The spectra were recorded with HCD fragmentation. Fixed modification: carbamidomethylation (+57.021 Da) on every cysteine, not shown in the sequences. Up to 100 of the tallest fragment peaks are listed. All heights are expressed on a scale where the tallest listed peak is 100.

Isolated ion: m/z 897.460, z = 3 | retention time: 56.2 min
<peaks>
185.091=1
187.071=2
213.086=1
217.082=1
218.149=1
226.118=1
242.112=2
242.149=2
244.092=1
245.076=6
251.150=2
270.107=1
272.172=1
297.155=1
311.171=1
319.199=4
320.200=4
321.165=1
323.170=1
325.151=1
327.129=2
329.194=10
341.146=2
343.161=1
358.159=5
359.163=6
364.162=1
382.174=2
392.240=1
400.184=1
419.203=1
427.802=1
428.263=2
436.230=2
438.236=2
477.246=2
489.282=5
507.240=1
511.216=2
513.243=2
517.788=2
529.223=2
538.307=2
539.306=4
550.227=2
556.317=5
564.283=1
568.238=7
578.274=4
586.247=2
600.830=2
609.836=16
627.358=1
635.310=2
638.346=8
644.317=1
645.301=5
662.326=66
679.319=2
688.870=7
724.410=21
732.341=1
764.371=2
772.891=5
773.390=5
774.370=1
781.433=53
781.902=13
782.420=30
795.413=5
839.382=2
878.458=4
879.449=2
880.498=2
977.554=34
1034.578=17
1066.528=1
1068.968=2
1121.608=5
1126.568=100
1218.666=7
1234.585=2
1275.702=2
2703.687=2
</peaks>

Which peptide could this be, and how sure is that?
GPVGPAGKHGNRGETGPSGPVGPAGAVGPR
Certainty: 90%
Next best: -

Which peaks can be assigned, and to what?
* 185.091 = PS internal
* 187.071 = GE internal
* 226.118 = GPA internal
* 242.112 = GPS internal
* 272.172 = y2
* 297.155 = PAGA internal
* 311.171 = b4
* 329.194 = y3
* 343.161 = TGPS internal
* 428.263 = y4
* 438.236 = PSGPV internal
* 489.282 = y11++
* 517.788 = y12++
* 556.317 = y6
* 600.830 = y14-H2O++
* 609.836 = y14++
* 627.358 = y7
* 638.346 = y15++
* 688.870 = y16++
* 724.410 = y8
* 772.891 = y18-H2O++
* 773.390 = y18-NH3++
* 781.433 = y9
* 781.902 = y18++
* 878.458 = y29+++
* 880.498 = y10
* 977.554 = y11
* 1034.578 = y12
* 1121.608 = y13
* 1218.666 = y14